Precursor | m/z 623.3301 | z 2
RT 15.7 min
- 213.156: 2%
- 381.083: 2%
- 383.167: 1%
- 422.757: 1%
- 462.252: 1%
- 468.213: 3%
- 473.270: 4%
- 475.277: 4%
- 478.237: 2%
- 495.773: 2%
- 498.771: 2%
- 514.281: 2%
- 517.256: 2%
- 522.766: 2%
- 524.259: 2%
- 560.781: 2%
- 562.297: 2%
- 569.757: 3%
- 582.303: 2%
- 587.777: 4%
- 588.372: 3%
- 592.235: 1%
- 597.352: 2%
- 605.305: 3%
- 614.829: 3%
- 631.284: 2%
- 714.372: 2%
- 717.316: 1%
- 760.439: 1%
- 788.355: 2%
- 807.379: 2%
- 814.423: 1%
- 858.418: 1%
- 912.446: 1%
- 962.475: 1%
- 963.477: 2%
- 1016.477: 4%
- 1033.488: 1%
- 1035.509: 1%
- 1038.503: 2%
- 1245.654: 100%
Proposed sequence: VIASGDVEGSRR - probable
PTMs: none
Precursor mass error: -1.3 ppm
Source protein: GntR-family transcriptional regulator (CCNA_02744, A0A0H3CAL5)
Residues: 211-222
Measured neutral mass: 1244.646 Da
Order not shown by the fragments: V1-I2, S4-E8, G9-R12
What each peak is: 213.16 -> b(2), 475.28 -> y(4), 517.26 -> y(10)++, 614.83 -> precursor-NH3++, 858.42 -> y(8)-NH3, 962.48 -> y(9), 1016.48 -> y(10)-NH3, 1033.49 -> y(10), 1245.65 -> precursor

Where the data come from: The sample comes from Caulobacter vibrioides NA1000. Recorded for this sample: strain: NA1000; material: whole cells. Cleaved with trypsin. Instrument used: timsTOF Pro.